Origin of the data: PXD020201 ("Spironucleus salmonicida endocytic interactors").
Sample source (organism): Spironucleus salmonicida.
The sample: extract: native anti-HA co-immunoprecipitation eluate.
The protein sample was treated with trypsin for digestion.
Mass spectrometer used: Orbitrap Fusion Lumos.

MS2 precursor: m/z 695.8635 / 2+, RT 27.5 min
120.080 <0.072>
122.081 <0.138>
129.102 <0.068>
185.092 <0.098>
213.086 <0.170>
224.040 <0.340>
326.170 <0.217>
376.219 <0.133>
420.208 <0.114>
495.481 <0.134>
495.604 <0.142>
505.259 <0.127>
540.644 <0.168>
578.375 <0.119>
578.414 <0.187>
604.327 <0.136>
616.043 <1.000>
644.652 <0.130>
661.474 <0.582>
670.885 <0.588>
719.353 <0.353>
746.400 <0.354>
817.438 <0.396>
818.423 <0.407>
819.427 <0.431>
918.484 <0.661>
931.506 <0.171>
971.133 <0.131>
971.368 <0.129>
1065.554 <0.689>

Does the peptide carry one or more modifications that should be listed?
No modification to report.

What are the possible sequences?
DPIFTAIQETQK [secure]

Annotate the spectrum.
m/z 376.219: y3
m/z 505.259: y4
m/z 746.400: y6
m/z 817.438: y7
m/z 918.484: y8
m/z 1065.554: y9
m/z 213.086: b2
m/z 326.170: b3
m/z 129.102: y1-H2O
m/z 185.092: a2
m/z 120.080: immonium F

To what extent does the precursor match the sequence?
Against the calculated m/z of 695.8643, the error is -1.1 ppm.

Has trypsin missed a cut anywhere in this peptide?
Zero missed sites.